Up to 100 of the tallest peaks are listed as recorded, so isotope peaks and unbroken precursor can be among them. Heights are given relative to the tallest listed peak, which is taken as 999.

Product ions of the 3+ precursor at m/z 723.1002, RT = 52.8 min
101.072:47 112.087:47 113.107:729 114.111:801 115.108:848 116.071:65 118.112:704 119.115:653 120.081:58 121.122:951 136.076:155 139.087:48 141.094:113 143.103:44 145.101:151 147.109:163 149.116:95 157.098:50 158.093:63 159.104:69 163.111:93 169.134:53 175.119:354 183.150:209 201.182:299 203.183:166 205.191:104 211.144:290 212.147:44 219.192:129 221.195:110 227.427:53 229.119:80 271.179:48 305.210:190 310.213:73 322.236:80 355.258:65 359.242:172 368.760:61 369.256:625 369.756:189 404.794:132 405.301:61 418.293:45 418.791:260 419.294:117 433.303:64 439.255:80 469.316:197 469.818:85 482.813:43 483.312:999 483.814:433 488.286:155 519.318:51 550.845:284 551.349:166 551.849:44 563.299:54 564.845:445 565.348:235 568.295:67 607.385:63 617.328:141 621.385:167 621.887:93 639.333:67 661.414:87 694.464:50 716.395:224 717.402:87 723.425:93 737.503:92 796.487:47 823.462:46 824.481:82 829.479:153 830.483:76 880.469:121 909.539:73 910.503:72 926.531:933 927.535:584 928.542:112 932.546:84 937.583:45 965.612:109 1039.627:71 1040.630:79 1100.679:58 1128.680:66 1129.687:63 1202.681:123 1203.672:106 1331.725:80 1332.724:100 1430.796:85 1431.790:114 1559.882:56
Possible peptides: {"[+304.2054]-K[+304.2054]VEYIPLVEEALR": "99%"}
PTMs: an iTRAQ 8-plex tag on the N-terminus and an iTRAQ 8-plex tag on K1; Monoisotopic mass: 2166.2874 Da; Error: -4.0 ppm; Bonds covered: 11 of 12
Peak assignments:
175.119,y1
359.242,y3
488.286,y4
617.328,y5
716.395,y6
829.479,y7
926.531,y8
1039.627,y9
1202.681,y10
1331.725,y11
1430.796,y12
737.503,b1
369.256,b1^2
418.791,b2^2
965.612,b3
483.312,b3^2
1128.680,b4
564.845,b4^2
621.385,b5^2
158.093,y1-NH3
271.179,y2-NH3
661.414,b6-NH3^2
183.150,int(IP-CO)
211.144,int(IP)
229.119,int(VE)
310.213,int(PLV)
439.255,int(PLVE)
568.295,int(PLVEE)
639.333,int(PLVEEA)
112.087,Imm-R-NH3
136.076,Imm-Y
305.210,tag ion
113.107,reporter
114.111,reporter
115.108,reporter
118.112,reporter
119.115,reporter
121.122,reporter
212.147,int(IP) M+1
369.756,b1^2 M+1
419.294,b2^2 M+1
483.814,b3^2 M+1
565.348,b4^2 M+1
621.887,b5^2 M+1
717.402,y6 M+1
830.483,y7 M+1
927.535,y8 M+1
928.542,y8 M+2
1040.630,y9 M+1
1129.687,b4 M+1
1332.724,y11 M+1
1431.790,y12 M+1

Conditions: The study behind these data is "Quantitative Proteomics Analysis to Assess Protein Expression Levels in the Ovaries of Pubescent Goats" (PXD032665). Biological source: Capra hircus. Sample conditions: strain: Anhui white goat; material: ovary; itraq mix: prepubertal and pubertal ovaries. The proteins underwent trypsin digestion. Spectrometer: Q Exactive HF.